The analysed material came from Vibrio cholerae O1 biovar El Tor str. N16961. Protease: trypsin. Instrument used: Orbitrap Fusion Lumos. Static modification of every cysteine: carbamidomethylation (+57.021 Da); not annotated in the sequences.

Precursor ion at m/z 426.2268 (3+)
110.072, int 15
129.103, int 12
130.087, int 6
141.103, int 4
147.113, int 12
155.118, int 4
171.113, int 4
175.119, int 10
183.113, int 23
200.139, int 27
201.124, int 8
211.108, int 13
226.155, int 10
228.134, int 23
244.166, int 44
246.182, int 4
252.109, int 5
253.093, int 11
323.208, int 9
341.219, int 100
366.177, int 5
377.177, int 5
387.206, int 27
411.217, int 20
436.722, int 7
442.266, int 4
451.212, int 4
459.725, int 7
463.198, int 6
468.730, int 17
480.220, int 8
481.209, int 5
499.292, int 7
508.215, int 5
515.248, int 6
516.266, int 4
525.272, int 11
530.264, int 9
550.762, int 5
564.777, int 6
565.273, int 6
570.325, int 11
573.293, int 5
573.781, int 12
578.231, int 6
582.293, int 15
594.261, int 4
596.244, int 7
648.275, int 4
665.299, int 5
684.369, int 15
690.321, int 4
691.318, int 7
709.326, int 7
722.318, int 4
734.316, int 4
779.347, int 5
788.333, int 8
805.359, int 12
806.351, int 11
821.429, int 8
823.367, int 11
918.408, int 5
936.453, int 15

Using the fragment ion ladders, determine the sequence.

The neutral mass is 1275.659 Da for the 3+ precursor at m/z 426.2268.

y series read C-terminus first; origin at water plus a proton (19.018):
y1 147.113: +128.095 = K
y2 244.166: +97.053 = P
y4 442.266: +198.100 = possibly P + T (order not shown)
y5 499.292: +57.026 = G
y6 570.325: +71.033 = A
y7 684.369: +114.044 = N
y8 821.429: +137.060 = H
Difference between MH+ and the last y ion: 455.24 = a gap that this step does not resolve

Here is the b series, read from the N-terminus and starting from a proton (1.007):
b2 228.134: +227.127 = possibly A + R, or L/I + N, or Q + V (order not shown)
b3 341.219: +113.085 = L/I
b? 936.453: +595.234 = a gap that this step does not resolve
(MH+ - H2O) less the final b ion: 322.20 = a gap that this step does not resolve

Across the two ladders, b 341.219 to the complement of y 821.429: 115.03 = D
Across the two ladders, b 936.453 to the complement of y 442.266: 101.05 = T
Across the two ladders, b 936.453 to the complement of y 244.166: 97.05 = P

These steps get as far as [gap 227.127]LDHNAGTPPK, leaving the gaps open. Leu and Ile weigh the same, so both are written L.

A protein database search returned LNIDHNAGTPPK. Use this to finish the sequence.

LN accounts for the 227.127 gap (calc. 227.127).
Whole peptide: calculated 1275.657 Da, measured 1275.659.

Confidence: 99%
Fragment ions:
immonium H	110.07
y1-18	129.10
y1-17	130.09
y1	147.11
y3^2+	171.11
a2	200.14
b2-17	211.11
y2-18	226.16
b2	228.13
y2	244.17
internal HN	252.11
internal DH	253.09
b3-18	323.21
b3	341.22
internal IDH	366.18
y8^2+	411.22
y4	442.27
b9-18^2+	459.73
b9^2+	468.73
internal NIDH	480.22
y5	499.29
y10-18^2+	516.27
y10^2+	525.27
y6	570.33
y11-18^2+	573.29
y11-17^2+	573.78
y11^2+	582.29
y7	684.37
b6-17	690.32
y8	821.43
b9	936.45